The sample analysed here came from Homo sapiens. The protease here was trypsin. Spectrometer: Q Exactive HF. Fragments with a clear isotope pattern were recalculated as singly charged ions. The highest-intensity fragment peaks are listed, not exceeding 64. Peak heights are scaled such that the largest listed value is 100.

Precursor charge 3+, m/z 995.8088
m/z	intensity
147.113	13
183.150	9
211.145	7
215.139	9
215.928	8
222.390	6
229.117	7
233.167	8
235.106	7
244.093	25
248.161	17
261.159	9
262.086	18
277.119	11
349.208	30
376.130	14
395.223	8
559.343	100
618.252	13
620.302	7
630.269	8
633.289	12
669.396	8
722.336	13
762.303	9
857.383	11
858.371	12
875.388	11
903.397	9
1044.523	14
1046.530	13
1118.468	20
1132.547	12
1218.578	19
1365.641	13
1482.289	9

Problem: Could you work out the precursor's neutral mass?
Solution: 2984.405 Da, from (m/z − 1.00728) × 3.

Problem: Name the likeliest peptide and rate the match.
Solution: {"NM(+15.99)NLEGSIQDLFELFSSNENQPLTTK": "firm"}

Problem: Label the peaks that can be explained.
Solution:
* 147.113 = y_1
* 248.161 = y_2
* 349.208 = y_3
* 559.343 = y_5
* 1044.523 = y_9
* 1218.578 = y_11
* 1365.641 = y_12
* 262.086 = b_2
* 376.130 = b_3
* 618.252 = b_5
* 762.303 = b_7
* 875.388 = b_8
* 1118.468 = b_10
* 669.396 = y_6-H2O
* 857.383 = b_8-H2O
* 858.371 = b_8-NH3
* 183.150 = int PL-CO
* 211.145 = int PL
* 215.139 = int LT
* 229.117 = int DL
* 235.106 = int FS
* 244.093 = int QD
* 261.159 = int LF
* 277.119 = int FE

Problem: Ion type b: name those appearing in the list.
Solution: b2, b3, b5, b7, b8 and b10.

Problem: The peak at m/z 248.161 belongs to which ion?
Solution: m/z 248.161 is identified as y_2, representing the last 2 residues (TK), charge 1+.

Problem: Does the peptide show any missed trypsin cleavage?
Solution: None.

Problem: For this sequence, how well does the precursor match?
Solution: Since the calculated m/z is 995.8097, the error works out to -0.9 ppm.